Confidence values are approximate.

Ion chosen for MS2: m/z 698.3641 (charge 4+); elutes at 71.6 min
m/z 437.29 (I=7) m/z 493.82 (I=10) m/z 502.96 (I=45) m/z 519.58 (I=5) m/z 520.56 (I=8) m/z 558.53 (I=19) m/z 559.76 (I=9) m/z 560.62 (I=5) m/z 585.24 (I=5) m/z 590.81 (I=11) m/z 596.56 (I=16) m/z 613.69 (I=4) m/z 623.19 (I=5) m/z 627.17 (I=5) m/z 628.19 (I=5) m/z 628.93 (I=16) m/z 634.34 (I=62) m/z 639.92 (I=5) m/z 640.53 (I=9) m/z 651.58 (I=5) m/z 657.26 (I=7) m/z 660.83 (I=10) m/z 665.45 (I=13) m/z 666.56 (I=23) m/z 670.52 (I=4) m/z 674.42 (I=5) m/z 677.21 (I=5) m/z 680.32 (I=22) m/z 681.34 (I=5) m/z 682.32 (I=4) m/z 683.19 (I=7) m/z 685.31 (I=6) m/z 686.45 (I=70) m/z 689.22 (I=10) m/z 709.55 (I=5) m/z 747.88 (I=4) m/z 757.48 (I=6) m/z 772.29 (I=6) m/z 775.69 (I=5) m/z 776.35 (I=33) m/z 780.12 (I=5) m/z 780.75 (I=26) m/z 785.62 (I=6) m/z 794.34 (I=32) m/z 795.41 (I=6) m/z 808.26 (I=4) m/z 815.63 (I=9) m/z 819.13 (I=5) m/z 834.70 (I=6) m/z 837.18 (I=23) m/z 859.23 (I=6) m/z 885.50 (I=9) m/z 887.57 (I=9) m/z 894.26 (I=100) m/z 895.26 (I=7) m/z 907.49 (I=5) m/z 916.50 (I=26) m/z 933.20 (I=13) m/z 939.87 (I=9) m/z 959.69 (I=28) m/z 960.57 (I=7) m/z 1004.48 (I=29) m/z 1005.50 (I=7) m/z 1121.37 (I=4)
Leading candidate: VFRDVEAVKNSLSNLNPIEDIM(+15.99)DR 0.90
Mods: oxidation on M22; Elemental formula: C119H196N34O41S; Calculated mass: 2789.4018 Da; Intensity explained: 51%; Order taken from the database: V1-V8, K9-L12, S13-N14, D20-I21, M22-R24
Marked peaks:
y3	437.29
y8²⁺	502.96
b15³⁺	558.53
b16³⁺	596.56
b17³⁺	628.93
y5	665.45
b18³⁺	666.56
b12²⁺	680.32
y6-H2O	776.35
b14²⁺	780.75
y6	794.34
y6 M+1	795.41
b15²⁺	837.18
b16²⁺	894.26
y7	907.49
b8	916.50
y8	1004.48
y8 M+1	1005.50

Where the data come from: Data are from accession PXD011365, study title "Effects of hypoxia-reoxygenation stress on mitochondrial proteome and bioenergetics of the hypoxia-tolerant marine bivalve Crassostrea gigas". The sample is from Magallana gigas. Experimental condition: material: gill mitochondria. Cleavage enzyme: trypsin. Frag. method: CID. Fragment m/z values are accurate only to about 0.5.